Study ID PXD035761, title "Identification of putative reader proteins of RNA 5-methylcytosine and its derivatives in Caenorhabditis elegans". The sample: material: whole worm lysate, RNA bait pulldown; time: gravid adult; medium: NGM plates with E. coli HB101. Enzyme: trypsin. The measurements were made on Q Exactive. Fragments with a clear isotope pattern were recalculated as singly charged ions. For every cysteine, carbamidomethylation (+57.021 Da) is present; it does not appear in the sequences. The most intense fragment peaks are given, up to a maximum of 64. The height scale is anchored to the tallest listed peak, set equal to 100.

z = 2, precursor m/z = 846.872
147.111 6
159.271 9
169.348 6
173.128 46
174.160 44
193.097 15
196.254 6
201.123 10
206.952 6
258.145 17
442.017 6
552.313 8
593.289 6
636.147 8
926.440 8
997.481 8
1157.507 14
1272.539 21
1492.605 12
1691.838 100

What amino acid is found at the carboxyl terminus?
Arginine (R).

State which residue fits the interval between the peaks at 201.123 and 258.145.
Observed difference: 57.022. Matching residue: glycine (G). Residue mass: 57.021.

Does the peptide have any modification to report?
No.

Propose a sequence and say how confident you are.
{"SLGYDCAEMNTLYR": "99%"}

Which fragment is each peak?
{"173.128": "a2", "1272.539": "y10", "258.145": "b3", "1157.507": "y9", "1492.605": "y12", "201.123": "b2", "552.313": "y4", "997.481": "y8", "926.440": "y7"}